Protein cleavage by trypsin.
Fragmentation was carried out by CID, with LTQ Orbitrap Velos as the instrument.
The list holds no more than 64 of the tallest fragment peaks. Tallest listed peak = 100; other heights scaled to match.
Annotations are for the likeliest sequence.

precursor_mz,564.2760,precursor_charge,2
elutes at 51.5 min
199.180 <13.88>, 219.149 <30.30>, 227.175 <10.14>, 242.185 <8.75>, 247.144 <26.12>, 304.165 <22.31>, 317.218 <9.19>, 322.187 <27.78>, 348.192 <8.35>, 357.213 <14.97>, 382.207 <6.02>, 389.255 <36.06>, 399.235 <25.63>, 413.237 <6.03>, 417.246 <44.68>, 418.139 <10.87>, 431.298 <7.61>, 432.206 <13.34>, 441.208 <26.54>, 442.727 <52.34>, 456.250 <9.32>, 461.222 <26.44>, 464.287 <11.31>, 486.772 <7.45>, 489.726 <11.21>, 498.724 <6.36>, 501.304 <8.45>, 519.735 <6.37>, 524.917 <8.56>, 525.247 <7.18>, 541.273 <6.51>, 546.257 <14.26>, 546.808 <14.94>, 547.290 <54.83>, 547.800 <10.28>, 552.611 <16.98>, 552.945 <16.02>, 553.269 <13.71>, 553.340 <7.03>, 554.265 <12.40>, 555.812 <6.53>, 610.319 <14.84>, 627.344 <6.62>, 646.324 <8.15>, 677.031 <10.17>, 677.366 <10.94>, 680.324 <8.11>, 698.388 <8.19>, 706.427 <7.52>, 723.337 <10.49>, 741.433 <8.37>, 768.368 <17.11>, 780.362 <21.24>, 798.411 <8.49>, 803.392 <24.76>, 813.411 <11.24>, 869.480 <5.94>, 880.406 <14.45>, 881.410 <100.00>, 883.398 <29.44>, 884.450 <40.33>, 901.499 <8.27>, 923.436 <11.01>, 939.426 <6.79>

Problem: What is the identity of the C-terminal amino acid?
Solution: L/I (leucine or isoleucine).

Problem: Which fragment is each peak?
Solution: {"881.410": "y10", "219.149": "a2", "441.208": "y10++", "247.144": "b2", "780.362": "y9", "432.206": "y5", "489.726": "b11-H2O++", "723.337": "y8", "348.192": "b3", "939.426": "b10", "541.273": "b6-H2O", "498.724": "b11++"}

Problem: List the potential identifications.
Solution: FVTGGPHGDAGL
Estimated confidence: 0.99

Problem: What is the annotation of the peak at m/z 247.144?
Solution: That's b2 at m/z 247.144, in other words the first 2 residues (FV), charge 1+.